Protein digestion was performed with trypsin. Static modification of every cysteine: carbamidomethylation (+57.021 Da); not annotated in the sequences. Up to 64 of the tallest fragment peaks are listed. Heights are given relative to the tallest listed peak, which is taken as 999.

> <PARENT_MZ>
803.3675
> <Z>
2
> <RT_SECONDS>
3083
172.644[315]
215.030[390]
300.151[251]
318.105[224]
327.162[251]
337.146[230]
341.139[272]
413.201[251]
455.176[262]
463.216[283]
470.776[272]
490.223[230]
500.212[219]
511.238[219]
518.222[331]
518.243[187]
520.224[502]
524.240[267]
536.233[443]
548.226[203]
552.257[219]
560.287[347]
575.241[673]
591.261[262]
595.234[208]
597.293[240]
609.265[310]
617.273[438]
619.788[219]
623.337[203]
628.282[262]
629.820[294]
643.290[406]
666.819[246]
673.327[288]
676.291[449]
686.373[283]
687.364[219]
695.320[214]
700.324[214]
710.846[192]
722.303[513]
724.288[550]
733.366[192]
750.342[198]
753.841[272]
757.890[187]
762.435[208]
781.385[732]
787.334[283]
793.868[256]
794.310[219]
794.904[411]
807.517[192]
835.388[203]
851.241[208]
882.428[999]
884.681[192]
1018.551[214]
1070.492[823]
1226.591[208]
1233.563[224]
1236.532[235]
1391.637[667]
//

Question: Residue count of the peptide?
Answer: The peptide has 15 residues.

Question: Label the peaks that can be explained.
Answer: b5-H2O = 518.222, y4 = 524.240, b5 = 536.233, b6-H2O = 575.241, y11(2+) = 617.273, y12(2+) = 666.819, y13(2+) = 695.320, b7 = 724.288, y7 = 781.385, y8 = 882.428, y10 = 1070.492, y11 = 1233.563

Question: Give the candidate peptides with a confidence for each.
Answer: ESGVYGMTGISSDFR
Confidence: fairly confident

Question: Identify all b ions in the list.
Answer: b5 and b7.

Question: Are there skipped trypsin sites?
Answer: Zero missed sites.